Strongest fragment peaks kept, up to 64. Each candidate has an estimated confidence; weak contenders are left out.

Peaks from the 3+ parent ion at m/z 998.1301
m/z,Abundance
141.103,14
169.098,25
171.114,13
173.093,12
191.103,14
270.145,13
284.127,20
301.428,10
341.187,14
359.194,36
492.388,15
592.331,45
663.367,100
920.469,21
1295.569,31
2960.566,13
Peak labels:
141.103,internal AP-28
169.098,internal AP
173.093,y2-18
191.103,y2
270.145,internal TPA
284.127,internal DAP
341.187,y4-18
359.194,y4
592.331,b3
663.367,b4
1295.569,b10
Best hit: [TMTpro]-ATDAPC[Carbamidomethyl]C[Carbamidomethyl]SGAPSTGTAGQTGPGEPTPATA [0.60]; else another sequence or form [0.40]
Observed mass: 2991.368 Da

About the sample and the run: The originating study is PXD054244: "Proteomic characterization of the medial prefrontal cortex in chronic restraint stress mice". Material from Mus musculus was analysed. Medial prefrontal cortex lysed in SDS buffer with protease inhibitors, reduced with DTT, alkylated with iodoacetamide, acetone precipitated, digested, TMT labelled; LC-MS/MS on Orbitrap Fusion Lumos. Experimental condition: material: medial prefrontal cortex. The protein sample was treated with trypsin for digestion. Tandem mass spectra were obtained on Orbitrap Fusion Lumos.